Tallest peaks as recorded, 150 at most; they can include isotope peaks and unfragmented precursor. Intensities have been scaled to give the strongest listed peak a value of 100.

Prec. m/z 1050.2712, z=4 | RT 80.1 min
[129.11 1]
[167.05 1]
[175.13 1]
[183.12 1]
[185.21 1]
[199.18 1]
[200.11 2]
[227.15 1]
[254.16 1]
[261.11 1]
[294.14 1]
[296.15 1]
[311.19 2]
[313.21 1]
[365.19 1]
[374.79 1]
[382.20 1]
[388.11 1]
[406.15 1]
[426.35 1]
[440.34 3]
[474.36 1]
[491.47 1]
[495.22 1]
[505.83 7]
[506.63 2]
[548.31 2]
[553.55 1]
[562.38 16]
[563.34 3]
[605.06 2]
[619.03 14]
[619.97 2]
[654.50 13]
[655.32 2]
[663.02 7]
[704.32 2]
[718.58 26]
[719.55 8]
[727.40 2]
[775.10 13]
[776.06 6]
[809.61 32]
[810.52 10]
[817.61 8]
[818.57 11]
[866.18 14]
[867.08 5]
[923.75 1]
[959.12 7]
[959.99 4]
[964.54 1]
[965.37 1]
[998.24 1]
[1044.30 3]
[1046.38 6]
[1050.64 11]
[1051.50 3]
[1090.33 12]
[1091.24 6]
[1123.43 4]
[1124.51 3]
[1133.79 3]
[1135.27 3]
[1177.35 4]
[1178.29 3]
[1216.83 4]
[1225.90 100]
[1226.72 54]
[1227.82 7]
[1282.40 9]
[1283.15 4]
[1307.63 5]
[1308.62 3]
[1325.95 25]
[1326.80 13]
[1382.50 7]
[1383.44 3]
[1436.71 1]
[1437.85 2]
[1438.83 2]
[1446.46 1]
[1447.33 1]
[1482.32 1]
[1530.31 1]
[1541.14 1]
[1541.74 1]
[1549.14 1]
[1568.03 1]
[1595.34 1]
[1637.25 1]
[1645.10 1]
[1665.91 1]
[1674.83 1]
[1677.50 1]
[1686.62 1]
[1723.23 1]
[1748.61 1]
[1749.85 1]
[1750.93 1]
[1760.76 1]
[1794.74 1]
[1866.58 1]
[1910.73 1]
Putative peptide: RHSHDDMMLLAQLSLPSSPSSLNEDSLSTTSELLSSRR (probable)
Elemental formula: C173H289N53O64S2
Precursor error: +3.0 ppm
Cleavages seen: 11 of 37
Measured neutral mass: 4197.056 Da
Peak labels: 440.34: b7++ | 505.83: b8++ | 562.38: b9++ | 619.03: b10++ or y11++ | 654.50: b11++ | 718.58: b12++ | 775.10: b13++ | 809.61: b14-H2O++ | 817.61: y23+++ | 818.57: b14++ | 866.18: b15-H2O++ | 1090.33: y20++ | 1123.43: b9 | 1124.51: b9 M+1 | 1133.79: y21++ | 1177.35: y22++ | 1216.83: y23-H2O++ | 1225.90: y23++ | 1282.40: y24++ | 1307.63: b11 | 1308.62: b11 M+1 | 1325.95: y25++ | 1382.50: y26++

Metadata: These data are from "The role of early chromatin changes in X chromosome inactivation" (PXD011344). The analysed material came from Mus musculus. Conditions of this sample: strain: TX1072 female embryonic stem cell line or derived clone; material: embryonic stem cell nuclear extract; extract: anti-FLAG immunoprecipitation, on-bead digest. The sample was digested using trypsin. MS instrument: Orbitrap Fusion | fragmentation: HCD. Low-resolution MS/MS; allow 0.5 m/z on fragment masses.